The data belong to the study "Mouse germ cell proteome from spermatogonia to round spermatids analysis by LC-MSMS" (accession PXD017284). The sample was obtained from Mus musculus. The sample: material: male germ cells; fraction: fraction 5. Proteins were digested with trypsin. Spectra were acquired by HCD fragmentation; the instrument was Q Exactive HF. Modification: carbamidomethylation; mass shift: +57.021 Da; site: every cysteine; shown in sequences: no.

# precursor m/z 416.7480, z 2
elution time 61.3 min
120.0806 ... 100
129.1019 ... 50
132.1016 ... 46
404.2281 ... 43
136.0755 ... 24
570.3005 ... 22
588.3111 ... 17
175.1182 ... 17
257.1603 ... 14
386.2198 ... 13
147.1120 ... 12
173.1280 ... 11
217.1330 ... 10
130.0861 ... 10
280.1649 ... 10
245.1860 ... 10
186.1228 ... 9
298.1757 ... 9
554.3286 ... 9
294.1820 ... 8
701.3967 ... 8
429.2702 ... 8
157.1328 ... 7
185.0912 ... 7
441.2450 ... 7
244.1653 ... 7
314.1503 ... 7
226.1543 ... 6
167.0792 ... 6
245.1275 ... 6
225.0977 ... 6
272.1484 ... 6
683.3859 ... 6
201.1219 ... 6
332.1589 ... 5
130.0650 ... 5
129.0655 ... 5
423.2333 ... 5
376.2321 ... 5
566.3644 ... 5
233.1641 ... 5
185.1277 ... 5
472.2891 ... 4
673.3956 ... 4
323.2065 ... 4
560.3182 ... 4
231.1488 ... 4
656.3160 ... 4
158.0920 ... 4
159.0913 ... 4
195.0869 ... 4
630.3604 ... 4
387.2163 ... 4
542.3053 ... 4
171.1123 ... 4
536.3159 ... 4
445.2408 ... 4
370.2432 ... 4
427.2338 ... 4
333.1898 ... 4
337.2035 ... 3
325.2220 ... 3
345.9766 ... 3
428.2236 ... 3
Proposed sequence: AGKFPSLL
Probability correct: 95%
Error: -4.8 ppm
Bonds covered: 5 of 7
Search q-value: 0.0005
Protein: Large ribosomal subunit protein uL1 (Rpl10a, P53026)
Specificity: one end was not made by the enzyme
Residues the ladder does not order: A1-G2, P5-S6
Fragment annotation:
  120.0806 Imm-F
  129.0655 b2
  132.1016 y1
  167.0792 int(PS-18)
  173.1280 int(SL-28)
  185.0912 int(PS)
  186.1228 int(GK)
  201.1219 int(SL)
  217.1330 int(FP-28)
  245.1275 int(FP)
  245.1860 y2
  257.1603 b3
  280.1649 int(PSL-18)
  298.1757 int(PSL)
  314.1503 int(FPS-18)
  332.1589 int(FPS)
  333.1898 int(GKF)
  376.2321 a4
  386.2198 b4-18
  404.2281 b4
  429.2702 y4
  445.2408 int(FPSL)
  560.3182 a6
  570.3005 b6-18
  588.3111 b6
  683.3859 b7-18
  701.3967 b7